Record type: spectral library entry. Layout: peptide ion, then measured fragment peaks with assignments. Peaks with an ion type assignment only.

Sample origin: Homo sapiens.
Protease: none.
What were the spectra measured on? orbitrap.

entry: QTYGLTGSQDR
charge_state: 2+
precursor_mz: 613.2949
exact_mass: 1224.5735
86.096: I = 13 "imm. L/I"
101.072: I = 7 "a(1)"
136.076: I = 40 "imm. Y"
171.114: I = 2 "int. GL"
175.119: I = 23 "y(1)"
212.103: I = 21 "b(2)-H2O"
213.086: I = 6 "b(2)-NH3"
215.140: I = 2 "int. LT"
221.093: I = 2 "int. YG"
230.114: I = 15 "b(2)"
237.124: I = 4 "int. TY-CO"
265.118: I = 1 "int. TY"
272.162: I = 3 "int. GLT"
304.129: I = 3 "int. TYG-H2O"
322.141: I = 2 "int. TYG"
375.167: I = 5 "b(3)-H2O"
376.150: I = 13 "b(3)-NH3"
379.696: I = 2 "y(7)-H2O++"
408.207: I = 2 "y(8)-H2O++"
418.205: I = 2 "y(3)"
432.188: I = 5 "b(4)-H2O"
433.171: I = 31 "b(4)-NH3"
450.197: I = 1 "b(4)"
505.238: I = 8 "y(4)"
562.258: I = 49 "y(5)"
645.294: I = 2 "y(6)-H2O"
663.306: I = 100 "y(6)"
776.392: I = 21 "y(7)"
815.400: I = 2 "y(8)-H2O"
833.412: I = 72 "y(8)"
979.449: I = 2 "y(9)-NH3"
996.474: I = 88 "y(9)"
1097.526: I = 10 "y(10)"
1225.579: I = 33 "precursor"
Confidence: 99%

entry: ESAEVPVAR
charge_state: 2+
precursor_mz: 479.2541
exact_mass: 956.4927
70.063: I = 9 "imm. P"
72.082: I = 11 "imm. V"
84.045: I = 4 "imm. E-H2O"
102.055: I = 17 "a(1)"
112.088: I = 2 "imm. R-NH3"
159.077: I = 8 "int. SA"
173.092: I = 2 "int. AE-CO"
175.119: I = 12 "y(1)"
183.077: I = 10 "int. AE-H2O"
189.087: I = 5 "a(2)"
197.128: I = 2 "int. VP"
199.072: I = 6 "b(2)-H2O"
201.087: I = 21 "int. AE"
217.082: I = 3 "b(2)"
246.156: I = 2 "y(2)"
270.108: I = 7 "b(3)-H2O"
288.119: I = 4 "b(3)"
399.151: I = 14 "b(4)-H2O"
417.162: I = 2 "b(4)"
425.250: I = 5 "y(4)-NH3"
442.277: I = 100 "y(4)"
541.347: I = 21 "y(5)"
652.376: I = 3 "y(6)-H2O"
670.385: I = 14 "y(6)"
741.424: I = 15 "y(7)"
828.464: I = 4 "y(8)"
Confidence: 99%

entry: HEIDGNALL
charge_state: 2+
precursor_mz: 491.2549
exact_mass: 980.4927
84.046: I = 2 "imm. E-H2O"
86.097: I = 100 "imm. L/I"
87.056: I = 3 "imm. N"
102.056: I = 1 "imm. E"
110.072: I = 7 "imm. H"
132.102: I = 17 "y(1)"
245.185: I = 6 "y(2)"
267.109: I = 5 "b(2)"
324.642: I = 1 "b(6)-H2O++"
362.180: I = 1 "b(3)-H2O"
380.195: I = 2 "b(3)"
495.219: I = 4 "b(4)"
552.241: I = 5 "b(5)"
648.275: I = 1 "b(6)-H2O"
666.287: I = 44 "b(6)"
709.326: I = 10 "a(7)"
719.307: I = 3 "b(7)-H2O"
720.298: I = 7 "b(7)-NH3"
737.323: I = 66 "b(7)"
822.414: I = 1 "a(8)"
850.406: I = 3 "b(8)"
Confidence: 99%

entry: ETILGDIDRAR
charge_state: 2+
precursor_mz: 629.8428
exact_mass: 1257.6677
175.120: I = 2 "y(1)"
213.087: I = 2 "b(2)-H2O"
231.098: I = 2 "b(2)"
326.171: I = 3 "b(3)-H2O"
344.182: I = 2 "b(3)"
402.258: I = 3 "y(3)"
785.388: I = 5 "y(7)-NH3"
802.418: I = 2 "y(7)"
898.473: I = 3 "y(8)-NH3"
915.502: I = 4 "y(8)"
1028.586: I = 2 "y(9)"
1084.568: I = 1 "b(10)"
1129.634: I = 5 "y(10)"
1258.675: I = 100 "precursor"
Confidence: 99%

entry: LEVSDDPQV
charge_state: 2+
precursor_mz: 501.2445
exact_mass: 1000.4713
70.065: I = 100 "imm. P"
72.082: I = 46 "imm. V"
84.046: I = 19 "imm. E-H2O"
86.097: I = 47 "imm. L/I"
88.040: I = 4 "imm. D"
101.072: I = 16 "imm. Q"
102.056: I = 5 "imm. E"
118.087: I = 36 "y(1)"
185.092: I = 2 "int. DP-CO"
187.108: I = 10 "int. VS"
213.088: I = 2 "int. DP"
215.140: I = 48 "a(2)"
226.119: I = 47 "int. PQ"
228.135: I = 7 "y(2)-H2O"
229.118: I = 11 "y(2)-NH3"
243.134: I = 91 "b(2)"
246.145: I = 4 "y(2)"
284.125: I = 1 "int. VSD-H2O"
302.136: I = 3 "int. VSD"
318.094: I = 12 "int. SDD"
326.171: I = 39 "y(3)-NH3"
341.146: I = 4 "int. DPQ"
342.204: I = 19 "b(3)"
343.199: I = 38 "y(3)"
411.224: I = 2 "b(4)-H2O"
417.163: I = 48 "int. VSDD"
429.235: I = 4 "b(4)"
431.177: I = 2 "int. EVSD"
458.229: I = 2 "y(4)"
526.253: I = 3 "b(5)-H2O"
544.266: I = 8 "b(5)"
641.280: I = 10 "b(6)-H2O"
642.273: I = 8 "y(6)-H2O"
643.262: I = 2 "y(6)-NH3"
659.289: I = 61 "b(6)"
884.406: I = 3 "b(8)"
Confidence: 99%